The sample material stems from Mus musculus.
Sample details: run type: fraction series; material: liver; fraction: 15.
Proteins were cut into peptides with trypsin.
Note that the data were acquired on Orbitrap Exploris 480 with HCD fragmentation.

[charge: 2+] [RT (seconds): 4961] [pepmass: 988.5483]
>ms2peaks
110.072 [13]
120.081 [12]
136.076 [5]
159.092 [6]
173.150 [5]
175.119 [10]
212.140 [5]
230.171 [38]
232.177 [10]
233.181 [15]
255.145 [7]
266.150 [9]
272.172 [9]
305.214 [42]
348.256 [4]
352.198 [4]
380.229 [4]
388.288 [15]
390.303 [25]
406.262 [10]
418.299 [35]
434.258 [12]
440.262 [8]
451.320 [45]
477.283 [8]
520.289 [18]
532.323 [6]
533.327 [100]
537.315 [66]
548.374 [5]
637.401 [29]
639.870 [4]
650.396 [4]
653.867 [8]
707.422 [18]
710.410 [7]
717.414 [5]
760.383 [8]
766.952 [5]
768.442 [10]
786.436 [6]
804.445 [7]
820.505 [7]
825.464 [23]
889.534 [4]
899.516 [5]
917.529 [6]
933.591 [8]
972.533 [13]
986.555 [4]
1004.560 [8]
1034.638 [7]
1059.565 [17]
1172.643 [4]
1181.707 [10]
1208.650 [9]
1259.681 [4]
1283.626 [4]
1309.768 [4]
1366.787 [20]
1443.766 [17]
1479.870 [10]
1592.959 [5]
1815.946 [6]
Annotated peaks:
m/z 120.081: Imm-F
m/z 159.092: Imm-W
m/z 305.214: cleaved tag
m/z 390.303: a_1
m/z 418.299: b_1
m/z 451.320: y_1
m/z 533.327: b_2
m/z 637.401: y_2
m/z 717.414: b_4
m/z 768.442: y_3
m/z 786.436: b_5-H2O
m/z 804.445: b_5
m/z 825.464: y_4
m/z 889.534: a_6
m/z 899.516: b_6-H2O
m/z 917.529: b_6
m/z 972.533: y_5
m/z 986.555: b_7-H2O
m/z 1004.560: b_7
m/z 1059.565: y_6
m/z 1172.643: y_7
m/z 1208.650: b_9
m/z 1259.681: y_8
m/z 1443.766: y_10
ID: (tmtpro)-IDPSSLSFGMWK(tmtpro) (prob. 0.99)
Mods: a TMTpro tag on the N-terminus and a TMTpro tag on K12
Formula: C79[13C]14H144N16[15N]4O24S
Theoretical neutral mass: 1975.0734 Da
Error: +4.4 ppm
Bond coverage: 10 of 11
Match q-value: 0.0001
Organism: Mus musculus
Precursor neutral mass: 1975.082 Da